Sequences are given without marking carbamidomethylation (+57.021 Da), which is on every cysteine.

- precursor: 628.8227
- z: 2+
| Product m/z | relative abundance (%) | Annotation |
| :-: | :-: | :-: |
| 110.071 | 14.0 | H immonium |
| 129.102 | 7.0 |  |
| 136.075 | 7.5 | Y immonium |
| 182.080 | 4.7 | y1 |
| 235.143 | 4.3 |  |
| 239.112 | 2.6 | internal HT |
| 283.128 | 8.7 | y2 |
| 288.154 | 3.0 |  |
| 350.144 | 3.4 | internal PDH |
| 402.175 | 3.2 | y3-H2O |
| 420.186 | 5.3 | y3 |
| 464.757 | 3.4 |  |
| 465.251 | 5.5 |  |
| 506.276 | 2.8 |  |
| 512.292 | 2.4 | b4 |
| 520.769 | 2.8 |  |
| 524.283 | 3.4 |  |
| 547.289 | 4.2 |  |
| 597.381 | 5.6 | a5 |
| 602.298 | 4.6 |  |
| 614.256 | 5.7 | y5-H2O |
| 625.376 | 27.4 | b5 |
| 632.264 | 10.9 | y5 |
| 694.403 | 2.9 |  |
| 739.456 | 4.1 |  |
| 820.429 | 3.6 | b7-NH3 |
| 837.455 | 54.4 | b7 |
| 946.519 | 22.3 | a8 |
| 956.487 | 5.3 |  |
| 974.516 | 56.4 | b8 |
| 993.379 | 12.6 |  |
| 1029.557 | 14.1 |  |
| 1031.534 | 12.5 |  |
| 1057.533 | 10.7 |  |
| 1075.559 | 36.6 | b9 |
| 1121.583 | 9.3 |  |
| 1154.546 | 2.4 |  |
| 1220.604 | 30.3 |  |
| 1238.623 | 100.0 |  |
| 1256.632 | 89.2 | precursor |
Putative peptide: QNRLLPDHTY [almost certain]
Modified residues: none | Calculated monoisotopic mass: 1255.6309 Da | Matched intensity: 60% | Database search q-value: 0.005 | Protein match: Presequence protease, mitochondrial (PITRM1, Q5JRX3) | Residues: 222-231 | Measured neutral mass: 1255.631 Da

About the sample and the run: Conditions of this sample: organism: Homo sapiens infected with Mycobacterium bovis BCG; strain: THP-1; material: macrophage-like cells (PMA-differentiated); treatment: infection with BCG-GFP; extract: HLA class I-bound peptides (W6/32 immunoprecipitation); fraction: pooled odd HPLC fractions. These are peptides measured without any protease digest. Acquired on Orbitrap Fusion Lumos.